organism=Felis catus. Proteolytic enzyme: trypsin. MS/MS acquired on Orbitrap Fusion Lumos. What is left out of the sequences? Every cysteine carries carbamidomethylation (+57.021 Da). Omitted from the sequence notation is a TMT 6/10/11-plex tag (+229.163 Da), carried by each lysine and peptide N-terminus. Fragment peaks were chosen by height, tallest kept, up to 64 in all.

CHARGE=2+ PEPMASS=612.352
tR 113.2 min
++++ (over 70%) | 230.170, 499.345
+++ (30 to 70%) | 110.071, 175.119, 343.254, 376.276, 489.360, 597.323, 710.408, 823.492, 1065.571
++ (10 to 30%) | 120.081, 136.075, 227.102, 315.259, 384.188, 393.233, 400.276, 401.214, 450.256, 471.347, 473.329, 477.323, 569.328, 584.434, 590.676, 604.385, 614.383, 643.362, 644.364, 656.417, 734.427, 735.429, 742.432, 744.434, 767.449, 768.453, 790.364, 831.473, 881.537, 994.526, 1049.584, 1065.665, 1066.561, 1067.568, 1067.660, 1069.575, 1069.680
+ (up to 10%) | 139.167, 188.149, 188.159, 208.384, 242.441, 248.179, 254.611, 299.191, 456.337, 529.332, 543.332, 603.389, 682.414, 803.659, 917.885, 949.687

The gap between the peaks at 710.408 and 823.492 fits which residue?
The residue matching the gap of 113.084 is leucine or isoleucine (L/I), residue mass 113.084.

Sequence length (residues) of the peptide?
The peptide is 8 residues long.

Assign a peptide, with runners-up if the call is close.
  YGFLLPER	0.98

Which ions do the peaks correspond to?
120.081 Imm-F, 136.075 Imm-Y, 175.119 y1, 230.170 whole tag, 384.188 y3-NH3, 393.233 b1, 401.214 y3, 450.256 b2, 569.328 a3, 597.323 b3, 682.414 a4, 710.408 b4, 823.492 b5, 831.473 y7, 1049.584 b7

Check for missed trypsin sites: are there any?
No site was missed.

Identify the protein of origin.
Peptidase M14 domain-containing protein (CPB2, A0ABI7ZPC8), residues 355 to 362.

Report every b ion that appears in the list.
b1, b2, b3, b4, b5 and b7.